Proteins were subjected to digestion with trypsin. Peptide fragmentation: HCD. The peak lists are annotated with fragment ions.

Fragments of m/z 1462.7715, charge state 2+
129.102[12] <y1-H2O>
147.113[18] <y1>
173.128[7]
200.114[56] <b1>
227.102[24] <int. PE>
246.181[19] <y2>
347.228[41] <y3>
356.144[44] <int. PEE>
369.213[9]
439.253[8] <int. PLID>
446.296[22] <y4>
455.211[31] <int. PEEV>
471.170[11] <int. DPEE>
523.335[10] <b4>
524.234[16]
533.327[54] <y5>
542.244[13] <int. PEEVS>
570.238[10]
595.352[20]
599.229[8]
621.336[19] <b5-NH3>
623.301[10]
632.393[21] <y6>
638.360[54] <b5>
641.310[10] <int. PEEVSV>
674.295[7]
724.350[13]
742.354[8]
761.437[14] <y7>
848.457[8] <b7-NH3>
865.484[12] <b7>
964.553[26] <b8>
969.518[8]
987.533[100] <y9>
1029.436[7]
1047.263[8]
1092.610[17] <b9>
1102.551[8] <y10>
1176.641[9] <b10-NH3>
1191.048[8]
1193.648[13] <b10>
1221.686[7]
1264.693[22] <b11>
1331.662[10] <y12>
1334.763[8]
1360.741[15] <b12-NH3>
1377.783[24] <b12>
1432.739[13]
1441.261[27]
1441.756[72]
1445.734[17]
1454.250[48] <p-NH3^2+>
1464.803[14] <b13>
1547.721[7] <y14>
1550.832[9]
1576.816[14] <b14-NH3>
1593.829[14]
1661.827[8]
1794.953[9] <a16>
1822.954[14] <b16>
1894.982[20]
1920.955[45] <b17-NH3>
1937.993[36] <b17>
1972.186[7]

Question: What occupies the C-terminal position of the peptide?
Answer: K = lysine.

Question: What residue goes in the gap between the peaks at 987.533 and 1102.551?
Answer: The gap equals 115.018 and corresponds to aspartate (D), which has a residue mass of 115.027.

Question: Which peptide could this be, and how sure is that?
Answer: (+43.01)-RPLIDQVVQTALSETQDPEEVSVTVK
How sure: 99%

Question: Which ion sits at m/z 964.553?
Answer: m/z 964.553 = b8; the first 8 residues (RPLIDQVV), charge 1+.